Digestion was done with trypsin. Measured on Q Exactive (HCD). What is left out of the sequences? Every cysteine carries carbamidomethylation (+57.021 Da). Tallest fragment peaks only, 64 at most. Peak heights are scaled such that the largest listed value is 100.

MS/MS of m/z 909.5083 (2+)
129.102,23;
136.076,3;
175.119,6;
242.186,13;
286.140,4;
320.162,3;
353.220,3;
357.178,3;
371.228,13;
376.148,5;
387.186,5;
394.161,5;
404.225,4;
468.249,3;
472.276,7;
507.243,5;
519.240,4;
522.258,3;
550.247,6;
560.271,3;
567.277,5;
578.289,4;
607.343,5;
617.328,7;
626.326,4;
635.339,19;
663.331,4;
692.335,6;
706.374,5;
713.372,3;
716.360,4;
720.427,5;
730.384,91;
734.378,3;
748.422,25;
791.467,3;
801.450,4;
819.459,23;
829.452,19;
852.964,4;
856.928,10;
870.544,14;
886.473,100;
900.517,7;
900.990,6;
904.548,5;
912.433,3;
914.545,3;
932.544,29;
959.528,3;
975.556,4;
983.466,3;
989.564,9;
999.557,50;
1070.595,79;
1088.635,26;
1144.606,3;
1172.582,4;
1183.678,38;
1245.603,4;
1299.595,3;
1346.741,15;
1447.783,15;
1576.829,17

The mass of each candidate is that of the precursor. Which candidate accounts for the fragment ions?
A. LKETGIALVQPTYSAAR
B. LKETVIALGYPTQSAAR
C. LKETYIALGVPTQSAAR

Candidate C.

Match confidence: firm
Annotation: 136.076 (immonium Y) | 175.119 (y_1) | 242.186 (b_2) | 353.220 (b_3-H2O) | 371.228 (b_3) | 376.148 (internal ETY-H2O) | 394.161 (internal ETY) | 404.225 (y_4) | 472.276 (b_4) | 507.243 (internal ETYI) | 522.258 (internal KETY) | 607.343 (a_5) | 617.328 (b_5-H2O) | 635.339 (b_5) | 720.427 (a_6) | 730.384 (y_7) | 748.422 (b_6) | 791.467 (a_7) | 801.450 (b_7-H2O) | 819.459 (b_7) | 829.452 (y_8) | 852.964 (y_16 2+) | 886.473 (y_9) | 900.990 (p-NH3 2+) | 904.548 (a_8) | 932.544 (b_8) | 989.564 (b_9) | 999.557 (y_10) | 1070.595 (y_11) | 1088.635 (b_10) | 1183.678 (y_12) | 1346.741 (y_13) | 1447.783 (y_14) | 1576.829 (y_15)